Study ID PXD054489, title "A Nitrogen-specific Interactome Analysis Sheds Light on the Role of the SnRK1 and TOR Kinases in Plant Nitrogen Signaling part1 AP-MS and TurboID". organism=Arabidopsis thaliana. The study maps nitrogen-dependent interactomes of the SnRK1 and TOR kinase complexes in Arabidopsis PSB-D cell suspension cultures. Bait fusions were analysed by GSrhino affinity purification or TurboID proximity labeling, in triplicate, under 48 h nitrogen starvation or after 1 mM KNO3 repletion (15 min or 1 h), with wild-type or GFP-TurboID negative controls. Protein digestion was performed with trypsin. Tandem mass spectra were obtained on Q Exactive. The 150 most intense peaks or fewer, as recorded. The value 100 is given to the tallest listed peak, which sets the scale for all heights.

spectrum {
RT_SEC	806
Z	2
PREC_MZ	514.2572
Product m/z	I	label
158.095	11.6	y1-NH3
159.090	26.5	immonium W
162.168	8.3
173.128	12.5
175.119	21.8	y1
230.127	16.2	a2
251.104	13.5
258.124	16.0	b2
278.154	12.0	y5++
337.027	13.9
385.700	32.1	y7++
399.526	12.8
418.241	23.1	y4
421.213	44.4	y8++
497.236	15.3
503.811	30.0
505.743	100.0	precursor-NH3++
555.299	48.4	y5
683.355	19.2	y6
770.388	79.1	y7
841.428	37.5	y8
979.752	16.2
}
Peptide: WASQHSGVR
Match confidence: firm
Modified residues: none
Chemical formula: C44H66N16O13
Mass error: +0.3 ppm
Matched intensity: 80%
Bond coverage: 6 of 8
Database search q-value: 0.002
Residues the ladder does not order: S6-V8